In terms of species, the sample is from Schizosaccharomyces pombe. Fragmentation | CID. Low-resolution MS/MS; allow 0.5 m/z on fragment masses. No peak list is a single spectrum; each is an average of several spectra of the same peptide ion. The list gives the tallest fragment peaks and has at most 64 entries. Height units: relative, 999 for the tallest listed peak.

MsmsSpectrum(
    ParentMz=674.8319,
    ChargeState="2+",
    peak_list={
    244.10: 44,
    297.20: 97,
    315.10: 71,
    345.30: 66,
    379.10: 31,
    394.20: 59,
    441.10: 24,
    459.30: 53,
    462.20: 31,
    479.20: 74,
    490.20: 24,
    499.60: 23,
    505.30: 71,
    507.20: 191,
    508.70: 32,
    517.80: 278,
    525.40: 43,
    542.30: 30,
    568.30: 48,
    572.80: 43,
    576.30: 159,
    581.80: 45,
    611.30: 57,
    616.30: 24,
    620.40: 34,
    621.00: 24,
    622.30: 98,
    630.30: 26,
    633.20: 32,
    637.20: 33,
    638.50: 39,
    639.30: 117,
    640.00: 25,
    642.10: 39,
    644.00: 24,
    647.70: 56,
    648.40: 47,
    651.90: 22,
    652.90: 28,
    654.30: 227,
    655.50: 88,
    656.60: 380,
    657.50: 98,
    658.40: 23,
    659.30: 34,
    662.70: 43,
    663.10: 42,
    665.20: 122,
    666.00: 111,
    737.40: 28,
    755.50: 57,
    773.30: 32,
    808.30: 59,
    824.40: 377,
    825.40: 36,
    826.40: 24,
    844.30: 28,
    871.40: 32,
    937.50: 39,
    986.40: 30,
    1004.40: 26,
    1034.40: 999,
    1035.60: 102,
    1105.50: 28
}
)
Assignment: EGQPLFTAC(+57.02)TPK (confidence 99%)
Monoisotopic mass: 1347.6493 Da
Bond coverage: 8 of 11
From protein: C-1-tetrahydrofolate synthase, cytoplasmic (SPBC839.16, Q8WZJ7)
Protein positions: 135-146
Species: Schizosaccharomyces pombe
Stretches of unproven order: E1-G2, F6-T7, P11-K12
Marked peaks:
mz,ion
244.10,y(2)
297.20,b(3)-H2O
315.10,b(3)
345.30,y(3)
394.20,b(4)-H2O
505.30,y(4)
507.20,b(5)-H2O
517.80,y(9)++
525.40,b(5)
576.30,y(5)
581.80,y(10)++
654.30,b(6)-H2O
659.30,y(6)-H2O
773.30,b(7)
824.40,y(7)
825.40,y(7) isotope
937.50,y(8)
986.40,b(9)-H2O
1004.40,b(9)
1034.40,y(9)
1035.60,y(9) isotope
1105.50,b(10)